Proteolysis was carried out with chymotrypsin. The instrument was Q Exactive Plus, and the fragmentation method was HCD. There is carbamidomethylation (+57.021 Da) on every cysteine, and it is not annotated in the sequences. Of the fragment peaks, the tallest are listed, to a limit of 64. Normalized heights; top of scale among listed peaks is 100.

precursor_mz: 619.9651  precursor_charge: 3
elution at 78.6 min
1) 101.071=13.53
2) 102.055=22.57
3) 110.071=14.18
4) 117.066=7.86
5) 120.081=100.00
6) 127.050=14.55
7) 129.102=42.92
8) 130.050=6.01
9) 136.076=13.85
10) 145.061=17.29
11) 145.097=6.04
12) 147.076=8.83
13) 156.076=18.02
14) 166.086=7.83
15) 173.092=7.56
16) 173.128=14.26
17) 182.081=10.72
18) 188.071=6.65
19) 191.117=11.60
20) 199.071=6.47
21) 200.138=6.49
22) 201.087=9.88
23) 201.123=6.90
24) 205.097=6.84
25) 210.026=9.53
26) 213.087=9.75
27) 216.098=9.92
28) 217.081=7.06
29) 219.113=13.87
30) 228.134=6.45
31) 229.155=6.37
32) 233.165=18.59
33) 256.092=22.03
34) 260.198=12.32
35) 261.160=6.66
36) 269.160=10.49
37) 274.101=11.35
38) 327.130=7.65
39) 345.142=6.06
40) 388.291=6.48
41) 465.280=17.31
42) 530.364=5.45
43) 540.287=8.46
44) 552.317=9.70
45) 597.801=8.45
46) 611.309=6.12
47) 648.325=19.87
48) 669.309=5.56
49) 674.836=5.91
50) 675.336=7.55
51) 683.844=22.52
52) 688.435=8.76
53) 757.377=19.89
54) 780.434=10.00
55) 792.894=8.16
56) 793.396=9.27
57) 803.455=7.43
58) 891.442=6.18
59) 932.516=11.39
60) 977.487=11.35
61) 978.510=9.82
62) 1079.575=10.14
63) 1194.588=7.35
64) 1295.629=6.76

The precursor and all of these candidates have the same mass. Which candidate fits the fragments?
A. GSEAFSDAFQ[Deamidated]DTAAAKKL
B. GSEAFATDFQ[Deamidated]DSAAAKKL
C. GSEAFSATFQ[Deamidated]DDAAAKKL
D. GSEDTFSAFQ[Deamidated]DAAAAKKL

Chosen: B (GSEAFATDFQ[Deamidated]DSAAAKKL). For the b and y ions, the match counts are 9 for A, 18 for B, 9 for C and 6 for D.

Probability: 0.98
Identified fragments: 102.055 = imm(E), 117.066 = a2, 120.081 = imm(F), 127.050 = b2-H2O, 145.061 = b2, 145.097 = internal-AT-CO, 173.092 = internal-AT, 191.117 = internal-AF-CO, 199.071 = internal-SE-H2O, 200.138 = internal-AK, 201.087 = internal-EA, 217.081 = internal-SE, 219.113 = internal-AF, 256.092 = b3-H2O, 260.198 = y2, 274.101 = b3, 327.130 = b4-H2O, 345.142 = b4, 388.291 = y3, 530.364 = y5, 540.287 = y10++, 597.801 = y11++, 648.325 = y12++, 674.836 = y13-H2O++, 675.336 = y13-NH3++, 683.844 = y13++, 688.435 = y7, 757.377 = y14++, 792.894 = y15++, 793.396 = y15++ M+1, 803.455 = y8, 932.516 = y9, 1079.575 = y10, 1194.588 = y11, 1295.629 = y12